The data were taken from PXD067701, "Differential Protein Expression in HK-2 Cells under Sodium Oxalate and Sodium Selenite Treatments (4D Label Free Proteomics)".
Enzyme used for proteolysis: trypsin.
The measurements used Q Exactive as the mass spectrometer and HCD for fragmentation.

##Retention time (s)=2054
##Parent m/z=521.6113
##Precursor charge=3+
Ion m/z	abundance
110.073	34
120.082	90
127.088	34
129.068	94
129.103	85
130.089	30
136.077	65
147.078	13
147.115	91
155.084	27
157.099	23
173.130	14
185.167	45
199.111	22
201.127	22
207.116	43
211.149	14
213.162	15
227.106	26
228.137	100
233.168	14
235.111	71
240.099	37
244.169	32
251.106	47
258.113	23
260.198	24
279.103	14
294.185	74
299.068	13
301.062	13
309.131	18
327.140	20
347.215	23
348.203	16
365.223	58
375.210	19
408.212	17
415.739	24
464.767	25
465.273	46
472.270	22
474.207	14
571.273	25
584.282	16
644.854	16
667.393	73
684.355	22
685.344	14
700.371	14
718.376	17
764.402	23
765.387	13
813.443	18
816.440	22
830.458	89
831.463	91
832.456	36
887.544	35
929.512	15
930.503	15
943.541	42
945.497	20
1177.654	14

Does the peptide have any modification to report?
No, none.

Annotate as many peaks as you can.
147.115: y1 +K; 260.198: y2 +L; 667.393: y6; 830.458: y7 +Y; 415.739: y7^2; 943.541: y8 +L; 472.270: y8^2; 1177.654: y10 +SF; 129.068: b2 +GA; 258.113: b3 +E; 129.103: y1-H2O; 130.089: y1-NH3; 813.443: y7-NH3; 644.854: y11-NH3^2; 240.099: b3-H2O; 309.131: int GNH; 110.073: immonium H; 120.082: immonium F; 136.077: immonium Y; 831.463: y7 iso1

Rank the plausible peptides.
GAEQSFLYGNHVLK
ID confidence: high, 99%

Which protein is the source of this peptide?
60S ribosome subunit biogenesis protein NIP7 homolog (NIP7, Q9Y221), residues 102 to 115.

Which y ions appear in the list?
y1, y2, y6, y7, y8 and y10.